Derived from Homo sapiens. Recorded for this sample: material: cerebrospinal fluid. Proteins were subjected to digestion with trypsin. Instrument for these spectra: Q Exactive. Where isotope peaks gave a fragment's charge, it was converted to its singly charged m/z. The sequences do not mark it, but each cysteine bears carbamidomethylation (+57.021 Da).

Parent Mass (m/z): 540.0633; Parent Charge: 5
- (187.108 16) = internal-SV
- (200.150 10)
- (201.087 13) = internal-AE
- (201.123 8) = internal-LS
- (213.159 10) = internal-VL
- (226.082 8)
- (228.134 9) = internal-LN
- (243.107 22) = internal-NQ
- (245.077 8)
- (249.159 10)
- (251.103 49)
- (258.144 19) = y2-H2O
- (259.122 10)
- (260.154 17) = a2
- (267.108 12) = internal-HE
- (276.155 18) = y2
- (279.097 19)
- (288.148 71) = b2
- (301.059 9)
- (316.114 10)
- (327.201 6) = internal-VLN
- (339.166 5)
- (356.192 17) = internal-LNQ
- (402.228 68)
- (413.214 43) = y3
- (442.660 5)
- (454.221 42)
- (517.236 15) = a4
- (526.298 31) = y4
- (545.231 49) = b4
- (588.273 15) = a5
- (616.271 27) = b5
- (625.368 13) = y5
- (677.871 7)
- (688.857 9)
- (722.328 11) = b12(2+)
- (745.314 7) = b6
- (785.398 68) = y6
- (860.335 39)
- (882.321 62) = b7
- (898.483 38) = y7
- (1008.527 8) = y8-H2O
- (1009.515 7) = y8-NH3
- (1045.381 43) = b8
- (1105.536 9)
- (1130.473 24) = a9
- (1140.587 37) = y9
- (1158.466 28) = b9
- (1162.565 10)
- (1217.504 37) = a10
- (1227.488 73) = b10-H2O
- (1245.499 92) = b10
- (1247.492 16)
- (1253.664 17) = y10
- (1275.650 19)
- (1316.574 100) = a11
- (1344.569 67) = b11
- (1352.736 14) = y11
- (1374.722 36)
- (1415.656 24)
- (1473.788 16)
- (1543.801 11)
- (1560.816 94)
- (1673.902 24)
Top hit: RMPCAEDYLSVVLNQLCVLHEK plus a sodium ion in place of a proton (+21.982 Da), site not determined (90%)